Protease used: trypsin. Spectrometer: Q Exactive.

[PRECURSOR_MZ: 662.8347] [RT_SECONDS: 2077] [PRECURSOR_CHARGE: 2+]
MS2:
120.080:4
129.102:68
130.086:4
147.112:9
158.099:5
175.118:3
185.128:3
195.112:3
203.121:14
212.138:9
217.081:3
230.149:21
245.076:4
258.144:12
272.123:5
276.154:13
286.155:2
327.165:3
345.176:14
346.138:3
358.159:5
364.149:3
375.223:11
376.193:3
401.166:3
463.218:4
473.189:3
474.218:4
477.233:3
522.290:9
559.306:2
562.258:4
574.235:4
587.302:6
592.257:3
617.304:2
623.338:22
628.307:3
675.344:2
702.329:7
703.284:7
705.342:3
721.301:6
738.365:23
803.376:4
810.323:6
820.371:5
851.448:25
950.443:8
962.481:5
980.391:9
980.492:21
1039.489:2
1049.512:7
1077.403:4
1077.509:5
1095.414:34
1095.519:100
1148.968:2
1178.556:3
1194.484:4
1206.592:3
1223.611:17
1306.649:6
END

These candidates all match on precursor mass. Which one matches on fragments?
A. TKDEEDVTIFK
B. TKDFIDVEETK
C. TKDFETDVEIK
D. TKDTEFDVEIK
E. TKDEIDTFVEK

E, sequence TKDEIDTFVEK. Per candidate, the matched b and y ions number 9 for A, 8 for B, 7 for C, 7 for D and 19 for E.

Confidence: near certain, 99%
Fragment ions: y1 at 147.11 | y2 at 276.15 | y3 at 375.22 | y4 at 522.29 | y5 at 623.34 | y6 at 738.37 | y7 at 851.45 | y8 at 980.49 | y9 at 1095.52 | y10 at 1223.61 | b2 at 230.15 | b3 at 345.18 | b4 at 474.22 | b5 at 587.30 | b6 at 702.33 | b7 at 803.38 | b8 at 950.44 | b9 at 1049.51 | b10 at 1178.56 | y1-H2O at 129.10 | y1-NH3 at 130.09 | y2-H2O at 258.14 | y8-H2O at 962.48 | y9-H2O at 1077.51 | y10-NH3 at 1206.59 | b2-H2O at 212.14 | b3-H2O at 327.17 | a5 at 559.31 | internal-DT at 217.08 | internal-DE at 245.08 | internal-DTF-H2O at 346.14 | internal-DEI at 358.16 | internal-DTF at 364.15 | internal-DTFV at 463.22 | internal-DEID at 473.19 | internal-IDTF at 477.23 | imm. F at 120.08